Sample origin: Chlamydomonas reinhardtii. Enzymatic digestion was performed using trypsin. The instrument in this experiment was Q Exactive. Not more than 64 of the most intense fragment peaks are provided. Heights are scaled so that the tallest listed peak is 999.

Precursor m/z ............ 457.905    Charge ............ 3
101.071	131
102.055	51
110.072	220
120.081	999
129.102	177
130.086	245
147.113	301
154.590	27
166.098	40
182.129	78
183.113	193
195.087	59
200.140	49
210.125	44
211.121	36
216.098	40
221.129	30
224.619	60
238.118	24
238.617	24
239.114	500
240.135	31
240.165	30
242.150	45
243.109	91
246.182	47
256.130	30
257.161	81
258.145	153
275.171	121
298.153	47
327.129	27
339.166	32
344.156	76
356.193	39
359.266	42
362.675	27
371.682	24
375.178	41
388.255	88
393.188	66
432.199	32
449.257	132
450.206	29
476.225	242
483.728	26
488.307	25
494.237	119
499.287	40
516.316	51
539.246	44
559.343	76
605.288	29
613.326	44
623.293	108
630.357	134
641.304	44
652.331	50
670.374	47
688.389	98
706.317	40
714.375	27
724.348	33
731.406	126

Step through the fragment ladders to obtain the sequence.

Precursor (3+) at m/z 457.905: neutral mass 1370.693 Da.

y ladder from the C-terminus, baseline water + proton = 19.018:
y1 147.113: +128.095 = K
y2 275.171: +128.058 = Q
y3 388.255: +113.084 = L/I
y4 516.316: +128.061 = Q
y5 630.357: +114.041 = N
y6 731.406: +101.049 = T
From the end of the y ladder to the whole peptide (MH+): 640.29 = a gap of unknown composition

The b series is read from the N-terminus and starts from a proton (1.007):
b2 239.114: +238.107 = possibly H + T
b4 393.188: +154.074 = possibly G + P
b5 494.237: +101.049 = T
b6 641.304: +147.067 = F

Result: [gap 238.107][gap 154.074]TFTNQLQK, incomplete where a mass is shown. L stands for leucine or isoleucine, which have the same mass.

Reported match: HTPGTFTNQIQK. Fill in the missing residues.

The gap of 238.107 is HT, calculated 238.107.
The gap of 154.074 is PG, calculated 154.074.
Calculated mass 1370.694 Da; observed 1370.693 Da.

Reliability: 0.99
Annotation: immonium Q 101.07, immonium H 110.07, immonium F 120.08, y1-H2O 129.10, y1-NH3 130.09, y1 147.11, a2 211.12, internal TN 216.10, internal TPG-H2O 238.12, b5-H2O 2+ 238.62, b2 239.11, internal QI 242.15, internal NQ 243.11, internal TPG 256.13, y2-H2O 257.16, y2-NH3 258.15, y2 275.17, internal TNQ 344.16, internal NQI 356.19, b7-H2O 2+ 362.68, b7 2+ 371.68, b4-H2O 375.18, y3 388.26, b4 393.19, b5-H2O 476.23, b9-H2O 2+ 483.73, b5 494.24, y4-NH3 499.29, y4 516.32, y5-NH3 613.33, b6-H2O 623.29, y5 630.36, b6 641.30, y6-NH3 714.38, b7-H2O 724.35, y6 731.41